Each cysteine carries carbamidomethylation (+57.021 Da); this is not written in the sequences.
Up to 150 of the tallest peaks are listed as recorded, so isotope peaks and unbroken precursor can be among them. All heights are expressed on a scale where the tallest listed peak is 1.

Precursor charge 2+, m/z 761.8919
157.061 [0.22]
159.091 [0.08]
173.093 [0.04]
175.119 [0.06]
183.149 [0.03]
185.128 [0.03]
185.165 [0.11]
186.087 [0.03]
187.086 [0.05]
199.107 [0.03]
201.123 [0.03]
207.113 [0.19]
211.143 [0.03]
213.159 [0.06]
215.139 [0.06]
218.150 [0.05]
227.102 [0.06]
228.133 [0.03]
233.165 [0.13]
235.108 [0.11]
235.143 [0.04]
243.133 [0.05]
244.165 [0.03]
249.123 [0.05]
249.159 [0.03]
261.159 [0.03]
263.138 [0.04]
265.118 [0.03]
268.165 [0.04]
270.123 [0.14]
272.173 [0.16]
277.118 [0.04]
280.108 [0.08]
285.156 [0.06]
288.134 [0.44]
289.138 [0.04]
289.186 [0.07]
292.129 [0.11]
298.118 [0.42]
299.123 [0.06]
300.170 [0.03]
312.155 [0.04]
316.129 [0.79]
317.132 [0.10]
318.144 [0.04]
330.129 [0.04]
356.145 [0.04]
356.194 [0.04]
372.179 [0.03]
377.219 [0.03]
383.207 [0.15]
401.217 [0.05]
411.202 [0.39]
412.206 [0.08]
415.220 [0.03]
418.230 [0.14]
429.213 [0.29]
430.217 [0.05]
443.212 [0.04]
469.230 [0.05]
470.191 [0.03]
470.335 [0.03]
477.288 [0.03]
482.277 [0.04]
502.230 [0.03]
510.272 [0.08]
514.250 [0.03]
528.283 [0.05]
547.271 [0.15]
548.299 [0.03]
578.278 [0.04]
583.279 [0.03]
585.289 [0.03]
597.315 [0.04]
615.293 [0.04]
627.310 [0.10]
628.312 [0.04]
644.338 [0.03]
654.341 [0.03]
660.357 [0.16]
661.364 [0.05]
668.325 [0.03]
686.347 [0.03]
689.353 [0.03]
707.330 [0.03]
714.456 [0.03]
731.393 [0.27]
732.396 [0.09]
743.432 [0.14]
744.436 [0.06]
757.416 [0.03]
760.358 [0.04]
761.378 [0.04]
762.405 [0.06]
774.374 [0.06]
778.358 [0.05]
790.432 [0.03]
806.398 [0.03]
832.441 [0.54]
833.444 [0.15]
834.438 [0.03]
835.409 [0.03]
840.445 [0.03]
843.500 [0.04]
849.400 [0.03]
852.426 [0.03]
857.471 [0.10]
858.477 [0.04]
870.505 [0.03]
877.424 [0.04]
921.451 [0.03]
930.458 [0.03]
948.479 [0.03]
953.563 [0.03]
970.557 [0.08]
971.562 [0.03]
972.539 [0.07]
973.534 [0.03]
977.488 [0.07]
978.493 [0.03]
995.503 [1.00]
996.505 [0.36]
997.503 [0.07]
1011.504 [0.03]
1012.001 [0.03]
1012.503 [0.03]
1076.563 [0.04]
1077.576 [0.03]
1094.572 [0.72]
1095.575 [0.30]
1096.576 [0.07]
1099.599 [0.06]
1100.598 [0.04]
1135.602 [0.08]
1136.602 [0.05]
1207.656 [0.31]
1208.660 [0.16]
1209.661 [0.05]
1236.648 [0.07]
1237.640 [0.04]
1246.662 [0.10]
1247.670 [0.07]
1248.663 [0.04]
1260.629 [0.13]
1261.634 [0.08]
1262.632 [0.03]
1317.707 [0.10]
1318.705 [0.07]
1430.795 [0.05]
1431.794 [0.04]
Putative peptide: EWIVYTALEEAAK (near certain)
Theoretical neutral mass: 1521.7715 Da
Bond coverage: 10 of 12
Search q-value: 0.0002
Peptide ends: one end was not made by the enzyme
Annotation: 218.150 y2, 289.186 y3, 418.230 y4, 547.271 y5, 660.357 y6, 731.393 y7, 832.441 y8, 995.503 y9, 1094.572 y10, 1207.656 y11, 316.129 b2, 429.213 b3, 528.283 b4, 201.123 y2-17, 977.488 y9-18, 1076.563 y10-18, 298.118 b2-18, 411.202 b3-18, 510.272 b4-18, 288.134 a2, 401.217 a3, 173.093 int. TA, 185.128 int. AL, 185.165 int. IV-28, 213.159 int. IV, 215.139 int. LE-28, 235.143 int. VY-28, 243.133 int. LE, 263.138 int. VY, 265.118 int. YT, 300.170 int. WI, 330.129 int. EEA, 372.179 int. LEE, 415.220 int. TALE, 443.212 int. ALEE, 159.091 immonium W, 289.138 a2 13C, 299.123 b2-18 13C, 317.132 b2 13C, 412.206 b3-18 13C, 430.217 b3 13C, 661.364 y6 13C, 732.396 y7 13C, 833.444 y8 13C, 978.493 y9-18 13C, 996.505 y9 13C, 997.503 y9 13C2, 1077.576 y10-18 13C, 1095.575 y10 13C, 1096.576 y10 13C2, 1208.660 y11 13C, 1209.661 y11 13C2

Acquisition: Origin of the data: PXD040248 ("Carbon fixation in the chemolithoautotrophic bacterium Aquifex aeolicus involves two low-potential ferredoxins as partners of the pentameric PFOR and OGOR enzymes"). The sample is from Aquifex aeolicus. Sample details: strain: VF5; material: cells; medium: SME mineral medium with thiosulfate under H2/CO2; time: late exponential phase; extract: total protein extract (5% SDS), S-Trap digestion. Cleavage enzyme: trypsin. Measured on Q Exactive (HCD).